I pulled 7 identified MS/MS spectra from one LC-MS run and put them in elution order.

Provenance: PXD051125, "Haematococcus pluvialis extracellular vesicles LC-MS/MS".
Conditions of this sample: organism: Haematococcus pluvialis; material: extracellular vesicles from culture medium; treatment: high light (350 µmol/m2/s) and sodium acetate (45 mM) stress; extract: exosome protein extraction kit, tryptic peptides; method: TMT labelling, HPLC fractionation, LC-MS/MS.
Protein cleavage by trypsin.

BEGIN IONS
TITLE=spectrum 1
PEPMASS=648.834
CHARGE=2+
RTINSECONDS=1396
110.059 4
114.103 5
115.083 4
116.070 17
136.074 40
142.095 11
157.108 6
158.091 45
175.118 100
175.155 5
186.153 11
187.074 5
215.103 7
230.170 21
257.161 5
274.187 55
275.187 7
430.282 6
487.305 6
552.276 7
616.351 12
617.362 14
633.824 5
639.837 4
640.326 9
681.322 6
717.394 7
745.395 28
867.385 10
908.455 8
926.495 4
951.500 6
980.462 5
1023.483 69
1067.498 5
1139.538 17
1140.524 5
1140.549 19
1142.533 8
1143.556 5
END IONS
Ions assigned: 175.12 is y1, 1023.48 is b7, 274.19 is y2, 158.09 is y1-NH3, 136.07 is Y immonium, 745.40 is b5, 230.17 is tag ion, 616.35 is b4, 867.39 is y7, 640.33 is precursor-NH3++, 908.46 is b6, 717.39 is a5, 552.28 is y4, 215.10 is int DV, 157.11 is y1-H2O, 487.31 is b3, 430.28 is b2, 681.32 is y5, 257.16 is y2-NH3, 980.46 is y8, 639.84 is precursor-H2O++
Proposed peptide: (tmt)-SLGEEYDVR
Estimated confidence: 0.99
Theoretical neutral mass: 1295.6560 Da; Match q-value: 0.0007

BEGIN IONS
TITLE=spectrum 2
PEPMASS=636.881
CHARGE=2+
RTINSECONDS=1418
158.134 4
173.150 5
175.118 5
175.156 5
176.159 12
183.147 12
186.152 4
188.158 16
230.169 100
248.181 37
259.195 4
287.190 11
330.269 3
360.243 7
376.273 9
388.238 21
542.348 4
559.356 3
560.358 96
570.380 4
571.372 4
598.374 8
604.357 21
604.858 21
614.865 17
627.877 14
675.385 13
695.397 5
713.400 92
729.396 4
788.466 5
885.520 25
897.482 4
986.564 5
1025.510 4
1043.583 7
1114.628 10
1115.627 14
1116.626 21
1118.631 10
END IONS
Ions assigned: 230.17 is tag ion, 560.36 is y3, 713.40 is b5, 885.52 is y6, 388.24 is b2, 627.88 is precursor-H2O++, 675.39 is y4, 287.19 is b1, 376.27 is y1, 598.37 is b4, 360.24 is a2, 788.47 is y5, 986.56 is y7, 570.38 is a4, 897.48 is b7, 542.35 is y3-H2O, 259.20 is a1
Proposed peptide: (tmt)-GTPLDPSK(tmt)
Estimated confidence: 0.99
Theoretical neutral mass: 1271.7491 Da; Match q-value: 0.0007; Protein match: NADH:ubiquinone oxidoreductase intermediate-associated protein 30 domain-containing protein (HaLaN_17093, A0A699ZKC3); Location: 112-119

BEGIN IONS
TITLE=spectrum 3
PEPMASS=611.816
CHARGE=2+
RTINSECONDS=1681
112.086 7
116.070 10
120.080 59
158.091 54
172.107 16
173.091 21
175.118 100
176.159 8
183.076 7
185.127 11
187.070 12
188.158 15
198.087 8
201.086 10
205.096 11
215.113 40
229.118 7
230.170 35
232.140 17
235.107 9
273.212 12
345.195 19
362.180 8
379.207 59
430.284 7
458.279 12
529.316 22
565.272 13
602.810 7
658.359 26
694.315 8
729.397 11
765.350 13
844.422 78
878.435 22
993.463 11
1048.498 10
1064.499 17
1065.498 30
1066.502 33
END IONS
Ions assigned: 175.12 is y1, 844.42 is b6, 120.08 is F immonium, 379.21 is y3, 158.09 is y1-NH3, 215.11 is y2-NH3, 230.17 is tag ion, 658.36 is b4, 529.32 is b3, 878.44 is y8, 173.09 is int AE-CO, 345.20 is b1, 232.14 is y2, 565.27 is y5, 765.35 is y7, 187.07 is int AD, 458.28 is b2, 729.40 is b5, 185.13 is int LA, 205.10 is int FG, 201.09 is int AE, 362.18 is y3-NH3, 694.32 is y6, 430.28 is a2, 602.81 is precursor-H2O++, 112.09 is R-NH3 immonium, 183.08 is int AE-H2O
Proposed peptide: (tmt)-DLAEADFGR
Estimated confidence: 0.99
Theoretical neutral mass: 1221.6193 Da; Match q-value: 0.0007; Protein match: Adenosylhomocysteinase (HaLaN_26700, A0A6A0A6R6); Location: 25-33

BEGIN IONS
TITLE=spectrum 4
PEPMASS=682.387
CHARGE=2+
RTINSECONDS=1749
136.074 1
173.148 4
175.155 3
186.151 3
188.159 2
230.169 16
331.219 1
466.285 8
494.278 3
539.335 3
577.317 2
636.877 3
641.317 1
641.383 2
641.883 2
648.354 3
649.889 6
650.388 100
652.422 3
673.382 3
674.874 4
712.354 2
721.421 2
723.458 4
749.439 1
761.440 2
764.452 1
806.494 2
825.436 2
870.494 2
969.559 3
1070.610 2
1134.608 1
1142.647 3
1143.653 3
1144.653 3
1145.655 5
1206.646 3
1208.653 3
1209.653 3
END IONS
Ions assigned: 650.39 is precursor-CH4SO++, 230.17 is tag ion, 466.29 is a2, 723.46 is y4, 539.34 is y2, 673.38 is precursor-H2O++, 648.35 is b4-CH4SO, 969.56 is y6-CH4SO, 652.42 is y3, 494.28 is b2, 761.44 is b5-CH4SO, 825.44 is b5, 806.49 is y5-CH4SO, 577.32 is b3-CH4SO, 712.35 is b4, 870.49 is y5, 331.22 is b1, 641.32 is b3, 136.07 is Y immonium
Proposed peptide: (tmt)-TYM(ox)ALYK(tmt)
Estimated confidence: 0.99
Theoretical neutral mass: 1362.7623 Da; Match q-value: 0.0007; Protein match: Large ribosomal subunit protein uL23c (rpl23, A0A0S2IDW3); Location: 128-134

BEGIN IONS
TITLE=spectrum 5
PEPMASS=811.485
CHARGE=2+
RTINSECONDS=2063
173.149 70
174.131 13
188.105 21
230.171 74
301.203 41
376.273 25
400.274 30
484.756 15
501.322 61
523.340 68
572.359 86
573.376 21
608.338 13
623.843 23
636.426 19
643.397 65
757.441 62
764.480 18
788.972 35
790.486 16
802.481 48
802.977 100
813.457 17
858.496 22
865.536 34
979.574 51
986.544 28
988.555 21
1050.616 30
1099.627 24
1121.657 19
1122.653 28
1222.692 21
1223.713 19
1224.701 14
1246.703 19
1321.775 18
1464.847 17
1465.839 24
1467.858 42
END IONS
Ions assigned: 802.98 is precursor-NH3++, 572.36 is b4, 230.17 is tag ion, 523.34 is y2, 643.40 is b5, 757.44 is b6, 501.32 is b3, 979.57 is y6, 802.48 is precursor-H2O++, 301.20 is b1, 865.54 is y5, 400.27 is b2, 1050.62 is y7, 986.54 is b8, 376.27 is y1, 1099.63 is b9, 858.50 is b7, 1222.69 is y9, 1121.66 is y8, 636.43 is y3, 1246.70 is b10, 1321.78 is y10, 764.48 is y4
Proposed peptide: (tmt)-AVTAANTQIFK(tmt)
Estimated confidence: 0.99
Theoretical neutral mass: 1620.9605 Da; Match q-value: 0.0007; Protein match: Peptidylprolyl isomerase (HaLaN_25990, A0A699ZY82); Location: 61-71

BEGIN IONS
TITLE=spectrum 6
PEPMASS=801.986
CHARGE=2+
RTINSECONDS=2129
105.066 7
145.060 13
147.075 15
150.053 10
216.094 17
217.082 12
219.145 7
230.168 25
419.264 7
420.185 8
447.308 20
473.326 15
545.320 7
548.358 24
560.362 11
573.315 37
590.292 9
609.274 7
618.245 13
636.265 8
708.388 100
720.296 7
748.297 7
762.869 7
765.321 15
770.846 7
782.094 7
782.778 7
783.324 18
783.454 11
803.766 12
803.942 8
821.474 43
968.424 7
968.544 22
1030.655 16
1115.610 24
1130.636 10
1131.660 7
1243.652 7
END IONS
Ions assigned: 573.32 is b3, 230.17 is tag ion, 1030.66 is y7, 473.33 is y2, 783.45 is b5, 560.36 is y3, 1130.64 is b8, 545.32 is a3
Proposed peptide: (tmt)-QSQPIFISPK(tmt)
Estimated confidence: 0.90
Theoretical neutral mass: 1601.9547 Da; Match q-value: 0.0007

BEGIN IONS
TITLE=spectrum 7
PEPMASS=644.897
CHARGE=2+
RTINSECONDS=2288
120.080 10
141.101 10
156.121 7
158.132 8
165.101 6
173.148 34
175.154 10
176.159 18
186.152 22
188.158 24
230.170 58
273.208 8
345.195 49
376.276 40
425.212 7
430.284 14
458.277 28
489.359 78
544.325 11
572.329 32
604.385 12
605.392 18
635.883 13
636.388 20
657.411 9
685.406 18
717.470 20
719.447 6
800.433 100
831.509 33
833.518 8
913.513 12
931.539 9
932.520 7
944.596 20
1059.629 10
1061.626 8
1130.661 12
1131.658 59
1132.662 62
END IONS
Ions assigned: 800.43 is b5, 489.36 is y2, 230.17 is tag ion, 345.20 is b1, 376.28 is y1, 831.51 is y5, 572.33 is b3, 458.28 is b2, 944.60 is y6, 717.47 is y4, 636.39 is precursor-NH3++, 685.41 is b4, 430.28 is a2, 635.88 is precursor-H2O++, 604.39 is y3, 913.51 is b6, 544.33 is a3, 657.41 is a4
Proposed peptide: (tmt)-DINLDIK(tmt)
Estimated confidence: 0.85
Other possibilities: (tmt)-DINIDLK(tmt) 0.10
Theoretical neutral mass: 1287.7804 Da; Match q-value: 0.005